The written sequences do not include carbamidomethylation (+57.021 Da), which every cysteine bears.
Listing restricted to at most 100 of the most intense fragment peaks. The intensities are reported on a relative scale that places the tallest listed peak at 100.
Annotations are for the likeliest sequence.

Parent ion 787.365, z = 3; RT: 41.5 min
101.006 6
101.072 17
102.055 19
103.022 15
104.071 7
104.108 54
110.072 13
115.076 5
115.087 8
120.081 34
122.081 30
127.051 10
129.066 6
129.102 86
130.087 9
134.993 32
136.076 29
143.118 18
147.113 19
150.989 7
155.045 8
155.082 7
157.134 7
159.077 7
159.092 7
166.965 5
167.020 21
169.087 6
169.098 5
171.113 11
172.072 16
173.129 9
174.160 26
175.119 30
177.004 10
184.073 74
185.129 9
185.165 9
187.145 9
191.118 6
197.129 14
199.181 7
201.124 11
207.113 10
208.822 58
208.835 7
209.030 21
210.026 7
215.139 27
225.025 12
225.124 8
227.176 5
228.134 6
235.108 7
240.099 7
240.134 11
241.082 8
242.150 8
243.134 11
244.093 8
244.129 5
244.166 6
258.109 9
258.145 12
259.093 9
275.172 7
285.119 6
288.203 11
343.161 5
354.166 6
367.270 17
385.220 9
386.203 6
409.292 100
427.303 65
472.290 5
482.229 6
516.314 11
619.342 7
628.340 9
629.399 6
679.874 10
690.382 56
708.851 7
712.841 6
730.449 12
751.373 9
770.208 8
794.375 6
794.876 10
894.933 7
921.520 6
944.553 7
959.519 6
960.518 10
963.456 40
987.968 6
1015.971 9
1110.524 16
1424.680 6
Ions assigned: 175.119 (y1+) | 751.373 (y6+) | 963.456 (y8+) | 482.229 (y8++) | 1110.524 (y9+) | 1424.680 (y12+) | 712.841 (y12++) | 794.375 (y13++) | 1015.971 (y18++) | 172.072 (b2+) | 155.045 (b2-NH3+) | 102.055 (E immonium) | 120.081 (F immonium) | 136.076 (Y immonium) | 794.876 (y13++ 13C)
Sequences that fit:
1. GNGTGGESIYGEKFPDENFSVR (confidence 90%)
Elemental formula: C102H150N28O37; Matched intensity: 16%; Backbone bonds with an ion: 8 of 21; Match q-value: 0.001; Residues whose order the peaks leave open: G1-N2, G3-T4, G5-I9, G11-K13, P15-D16, E17-V21

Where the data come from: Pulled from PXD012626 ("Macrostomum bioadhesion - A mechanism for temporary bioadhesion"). Source species: Macrostomum lignano. Conditions of this sample: strain: DV1. Proteins were proteolysed with trypsin. Spectra were recorded on Q Exactive using HCD fragmentation.